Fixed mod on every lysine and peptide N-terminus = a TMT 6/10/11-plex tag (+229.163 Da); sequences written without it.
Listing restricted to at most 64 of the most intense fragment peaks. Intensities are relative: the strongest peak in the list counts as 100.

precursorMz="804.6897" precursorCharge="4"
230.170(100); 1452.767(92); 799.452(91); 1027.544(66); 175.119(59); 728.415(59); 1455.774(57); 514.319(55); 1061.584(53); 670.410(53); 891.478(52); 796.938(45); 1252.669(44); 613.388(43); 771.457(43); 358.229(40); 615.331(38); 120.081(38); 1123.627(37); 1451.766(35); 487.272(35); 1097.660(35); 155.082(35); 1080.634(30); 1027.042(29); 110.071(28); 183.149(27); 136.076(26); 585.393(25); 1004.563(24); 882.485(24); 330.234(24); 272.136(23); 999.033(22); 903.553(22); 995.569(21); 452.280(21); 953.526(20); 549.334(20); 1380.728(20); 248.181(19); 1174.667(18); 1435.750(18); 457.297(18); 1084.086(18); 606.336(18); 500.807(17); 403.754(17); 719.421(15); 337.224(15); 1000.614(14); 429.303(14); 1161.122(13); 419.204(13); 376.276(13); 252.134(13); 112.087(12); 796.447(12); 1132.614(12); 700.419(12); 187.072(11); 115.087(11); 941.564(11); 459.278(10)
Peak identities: {"175.119": "y(1)", "403.754": "y(7)^2", "903.553": "y(8)", "452.280": "y(8)^2", "1000.614": "y(9)", "500.807": "y(9)^2", "1097.660": "y(10)", "549.334": "y(10)^2", "1027.042": "y(22)^2", "457.297": "b(3)", "514.319": "b(4)", "613.388": "b(5)", "670.410": "b(6)", "799.452": "b(7)", "953.526": "b(9)", "1080.634": "y(10)-NH3", "429.303": "a(3)", "585.393": "a(5)", "771.457": "a(7)", "252.134": "internal PGP", "112.087": "immonium R-NH3", "230.170": "cleaved tag", "1027.544": "y(22)^2 13C"}
Proposed sequence: GGLGVGEPGPLGGGGSGGPQMGLPPPPPALRPR [0.90]
Chemical formula: C139[13C]4H232N41[15N]O40S | Calculated monoisotopic mass: 3214.7236 Da | Precursor error: +1.9 ppm | Bond coverage: 12 of 32 | Source protein: PDZ domain-containing protein GIPC1 (GIPC1, O14908) | Location: 25-57 | Protein's organism: Homo sapiens | Precursor neutral mass: 3214.730 Da

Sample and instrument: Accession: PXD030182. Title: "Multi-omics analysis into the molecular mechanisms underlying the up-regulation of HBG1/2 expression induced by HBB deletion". The analysed material came from Homo sapiens. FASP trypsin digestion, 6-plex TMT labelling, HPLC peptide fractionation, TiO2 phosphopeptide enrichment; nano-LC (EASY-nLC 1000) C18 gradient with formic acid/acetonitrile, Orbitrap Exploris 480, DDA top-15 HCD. Experimental condition: strain: HUDEP2; material: cells; mixed conditions: wild type and HBB knockout. For digestion, trypsin was used. MS2 fragmentation method: HCD.